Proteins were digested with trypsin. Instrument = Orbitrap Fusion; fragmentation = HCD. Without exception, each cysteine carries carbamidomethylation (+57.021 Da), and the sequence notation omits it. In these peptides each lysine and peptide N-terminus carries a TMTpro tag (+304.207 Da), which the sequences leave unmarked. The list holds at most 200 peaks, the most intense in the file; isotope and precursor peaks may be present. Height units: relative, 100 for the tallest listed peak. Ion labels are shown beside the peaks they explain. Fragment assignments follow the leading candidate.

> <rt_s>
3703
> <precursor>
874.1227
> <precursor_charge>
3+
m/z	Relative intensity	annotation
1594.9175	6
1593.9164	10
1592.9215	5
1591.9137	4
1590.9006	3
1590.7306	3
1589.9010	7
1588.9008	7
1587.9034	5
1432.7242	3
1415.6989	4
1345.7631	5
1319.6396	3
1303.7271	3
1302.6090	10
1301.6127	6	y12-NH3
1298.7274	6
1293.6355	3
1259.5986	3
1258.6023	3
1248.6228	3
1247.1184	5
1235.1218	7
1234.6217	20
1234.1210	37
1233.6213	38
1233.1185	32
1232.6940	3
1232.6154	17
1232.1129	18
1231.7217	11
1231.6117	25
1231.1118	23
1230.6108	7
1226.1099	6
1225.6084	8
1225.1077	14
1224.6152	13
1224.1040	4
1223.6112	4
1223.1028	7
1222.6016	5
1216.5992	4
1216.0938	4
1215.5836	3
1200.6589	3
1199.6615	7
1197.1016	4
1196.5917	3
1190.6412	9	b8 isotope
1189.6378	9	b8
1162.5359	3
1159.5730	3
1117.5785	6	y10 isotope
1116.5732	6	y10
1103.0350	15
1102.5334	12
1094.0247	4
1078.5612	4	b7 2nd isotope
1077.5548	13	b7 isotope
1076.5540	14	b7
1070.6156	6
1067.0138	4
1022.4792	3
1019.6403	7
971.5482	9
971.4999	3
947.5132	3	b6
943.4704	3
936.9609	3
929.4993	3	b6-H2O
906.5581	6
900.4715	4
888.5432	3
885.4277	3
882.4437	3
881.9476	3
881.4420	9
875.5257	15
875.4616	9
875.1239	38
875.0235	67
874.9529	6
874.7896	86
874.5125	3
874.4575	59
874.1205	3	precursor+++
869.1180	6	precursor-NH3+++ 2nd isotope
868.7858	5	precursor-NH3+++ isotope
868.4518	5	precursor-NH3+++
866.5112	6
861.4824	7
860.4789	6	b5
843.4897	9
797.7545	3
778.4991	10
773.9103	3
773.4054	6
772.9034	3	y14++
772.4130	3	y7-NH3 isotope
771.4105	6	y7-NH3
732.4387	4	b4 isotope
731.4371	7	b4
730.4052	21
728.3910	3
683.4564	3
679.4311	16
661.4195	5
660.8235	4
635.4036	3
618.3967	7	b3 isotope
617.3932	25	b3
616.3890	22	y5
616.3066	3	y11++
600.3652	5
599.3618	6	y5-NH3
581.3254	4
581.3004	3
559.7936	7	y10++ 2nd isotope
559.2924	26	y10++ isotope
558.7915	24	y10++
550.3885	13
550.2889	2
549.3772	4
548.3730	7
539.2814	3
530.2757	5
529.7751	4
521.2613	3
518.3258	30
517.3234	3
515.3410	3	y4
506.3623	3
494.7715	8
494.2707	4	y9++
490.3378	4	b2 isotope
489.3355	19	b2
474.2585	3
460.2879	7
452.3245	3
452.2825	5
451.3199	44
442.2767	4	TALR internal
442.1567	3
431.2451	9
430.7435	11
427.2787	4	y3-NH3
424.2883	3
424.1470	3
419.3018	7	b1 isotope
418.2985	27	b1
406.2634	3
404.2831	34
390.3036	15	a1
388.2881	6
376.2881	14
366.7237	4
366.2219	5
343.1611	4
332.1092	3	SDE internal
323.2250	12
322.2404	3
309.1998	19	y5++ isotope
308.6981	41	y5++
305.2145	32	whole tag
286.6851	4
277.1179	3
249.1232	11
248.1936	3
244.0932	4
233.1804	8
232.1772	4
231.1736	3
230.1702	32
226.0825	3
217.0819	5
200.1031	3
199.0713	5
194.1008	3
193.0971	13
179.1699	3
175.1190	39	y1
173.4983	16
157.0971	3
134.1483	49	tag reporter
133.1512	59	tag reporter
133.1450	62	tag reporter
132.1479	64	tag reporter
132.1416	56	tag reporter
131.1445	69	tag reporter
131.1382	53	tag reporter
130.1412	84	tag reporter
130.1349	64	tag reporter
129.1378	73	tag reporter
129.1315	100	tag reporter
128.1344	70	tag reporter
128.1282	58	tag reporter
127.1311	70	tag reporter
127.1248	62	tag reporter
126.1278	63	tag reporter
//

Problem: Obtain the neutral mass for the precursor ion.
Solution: 2619.346 Da, calculated as (m/z − 1.00728) × 3.

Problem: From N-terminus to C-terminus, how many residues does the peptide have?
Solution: Its length is 21 residues.

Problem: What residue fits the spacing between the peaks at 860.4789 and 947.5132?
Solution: The interval measures 87.0343 and matches serine (S), residue mass 87.0320.

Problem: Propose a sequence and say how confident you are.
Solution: IAQNESELISDEAQGDTALRR
Certainty: 0.99

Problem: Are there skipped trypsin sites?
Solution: Count: 1. Location: after R20.

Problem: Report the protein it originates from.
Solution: Unconventional myosin-VI (RGD1560646_predicted, A6I1N7), residues 934 to 954 (other genes whose proteins hold it: 1).